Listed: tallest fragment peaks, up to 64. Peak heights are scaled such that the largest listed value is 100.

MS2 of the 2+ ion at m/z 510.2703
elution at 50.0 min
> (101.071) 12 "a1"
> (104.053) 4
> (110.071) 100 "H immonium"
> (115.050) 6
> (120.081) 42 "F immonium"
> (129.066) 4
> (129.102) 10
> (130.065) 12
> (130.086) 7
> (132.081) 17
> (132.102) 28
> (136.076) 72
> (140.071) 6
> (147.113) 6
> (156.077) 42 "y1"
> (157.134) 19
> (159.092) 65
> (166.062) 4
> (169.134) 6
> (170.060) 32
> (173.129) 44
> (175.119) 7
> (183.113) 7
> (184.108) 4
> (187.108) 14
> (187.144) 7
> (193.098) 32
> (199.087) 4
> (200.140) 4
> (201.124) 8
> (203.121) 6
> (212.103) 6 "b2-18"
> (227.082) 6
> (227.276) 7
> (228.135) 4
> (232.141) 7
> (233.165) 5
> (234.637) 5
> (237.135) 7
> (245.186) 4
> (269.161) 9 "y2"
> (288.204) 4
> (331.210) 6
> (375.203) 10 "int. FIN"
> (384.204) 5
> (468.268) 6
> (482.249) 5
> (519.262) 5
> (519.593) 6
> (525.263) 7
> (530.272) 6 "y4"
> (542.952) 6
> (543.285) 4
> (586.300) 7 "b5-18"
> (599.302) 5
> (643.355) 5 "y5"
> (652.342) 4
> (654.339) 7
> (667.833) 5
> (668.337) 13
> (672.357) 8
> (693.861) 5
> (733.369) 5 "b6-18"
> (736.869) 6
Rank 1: QTFINFLH
Confidence: 0.60
Measured neutral mass: 1018.526 Da

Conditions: Protease for the digest: trypsin. MS/MS fragmentation: HCD.